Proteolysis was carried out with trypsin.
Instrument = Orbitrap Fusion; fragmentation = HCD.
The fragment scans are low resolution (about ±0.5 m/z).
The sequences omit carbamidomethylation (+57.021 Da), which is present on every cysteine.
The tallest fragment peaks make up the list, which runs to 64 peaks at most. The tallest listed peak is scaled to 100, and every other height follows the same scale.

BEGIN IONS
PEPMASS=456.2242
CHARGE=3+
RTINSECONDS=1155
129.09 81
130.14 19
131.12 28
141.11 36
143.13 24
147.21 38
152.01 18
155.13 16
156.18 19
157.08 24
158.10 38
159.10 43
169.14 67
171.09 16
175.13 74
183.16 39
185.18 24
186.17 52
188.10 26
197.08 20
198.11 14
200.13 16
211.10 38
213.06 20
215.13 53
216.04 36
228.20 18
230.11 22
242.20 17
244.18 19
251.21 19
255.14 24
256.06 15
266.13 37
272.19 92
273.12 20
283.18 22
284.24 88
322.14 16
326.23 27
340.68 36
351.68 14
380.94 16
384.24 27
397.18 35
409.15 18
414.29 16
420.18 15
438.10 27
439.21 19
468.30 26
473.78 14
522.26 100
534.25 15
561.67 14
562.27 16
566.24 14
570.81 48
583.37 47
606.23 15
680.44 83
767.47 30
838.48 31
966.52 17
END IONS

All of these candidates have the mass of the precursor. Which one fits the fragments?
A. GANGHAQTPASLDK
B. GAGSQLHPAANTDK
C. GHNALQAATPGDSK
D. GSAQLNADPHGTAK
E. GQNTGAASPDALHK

Pick E, GQNTGAASPDALHK. In terms of matched b and y ions, the counts are 5 for A, 7 for B, 4 for C, 3 for D and 14 for E.

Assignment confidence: 0.99
Fragment assignments: 129.09 (y1-H2O); 147.21 (y1); 158.10 (a2); 169.14 (b2-NH3); 186.17 (b2); 266.13 (y2-H2O); 272.19 (a3); 283.18 (b3-NH3); 284.24 (y2); 384.24 (y7^2+ or b4-NH3); 397.18 (y3); 468.30 (y4); 534.25 (y11^2+); 583.37 (y5); 680.44 (y6); 767.47 (y7); 838.48 (y8); 966.52 (y10)